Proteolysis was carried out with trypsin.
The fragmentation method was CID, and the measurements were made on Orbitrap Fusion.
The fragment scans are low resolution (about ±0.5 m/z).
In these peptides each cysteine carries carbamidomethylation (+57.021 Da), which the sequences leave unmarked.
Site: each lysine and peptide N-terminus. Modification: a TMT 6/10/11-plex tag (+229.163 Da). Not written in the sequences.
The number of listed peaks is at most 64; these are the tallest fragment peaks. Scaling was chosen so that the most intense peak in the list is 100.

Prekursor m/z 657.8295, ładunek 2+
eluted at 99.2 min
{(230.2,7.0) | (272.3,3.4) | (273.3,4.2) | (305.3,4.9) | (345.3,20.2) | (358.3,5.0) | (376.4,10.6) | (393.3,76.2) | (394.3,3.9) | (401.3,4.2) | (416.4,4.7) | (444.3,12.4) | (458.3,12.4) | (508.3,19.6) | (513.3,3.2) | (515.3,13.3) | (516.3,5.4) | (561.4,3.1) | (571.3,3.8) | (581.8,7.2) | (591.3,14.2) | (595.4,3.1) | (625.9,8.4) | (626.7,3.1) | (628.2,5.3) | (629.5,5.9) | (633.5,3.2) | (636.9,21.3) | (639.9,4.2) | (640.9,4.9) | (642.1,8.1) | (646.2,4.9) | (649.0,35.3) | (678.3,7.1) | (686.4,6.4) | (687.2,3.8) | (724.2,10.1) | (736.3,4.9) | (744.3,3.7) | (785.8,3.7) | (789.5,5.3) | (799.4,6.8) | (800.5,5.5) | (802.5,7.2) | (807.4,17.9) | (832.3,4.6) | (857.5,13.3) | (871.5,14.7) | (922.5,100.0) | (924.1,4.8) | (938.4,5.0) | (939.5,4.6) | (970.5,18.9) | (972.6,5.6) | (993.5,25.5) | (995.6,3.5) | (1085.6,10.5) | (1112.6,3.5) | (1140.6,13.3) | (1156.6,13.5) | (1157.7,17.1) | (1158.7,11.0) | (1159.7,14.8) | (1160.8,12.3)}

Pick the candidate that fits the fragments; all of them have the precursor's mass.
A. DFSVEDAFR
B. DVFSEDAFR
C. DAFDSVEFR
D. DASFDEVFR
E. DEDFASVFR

Answer: B (DVFSEDAFR).

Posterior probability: 99%
Matched peaks: 922.5: b6 | 393.3: y3 | 649.0: parent-18^2 | 993.5: b7 | 345.3: b1 | 508.3: y4 | 970.5: y8 | 807.4: b5 | 871.5: y7 | 591.3: b3 | 1140.6: b8 | 444.3: b2 | 724.2: y6 | 678.3: b4 | 789.5: b5-18 | 416.4: a2 | 394.3: y3 M+1 | 1112.6: a8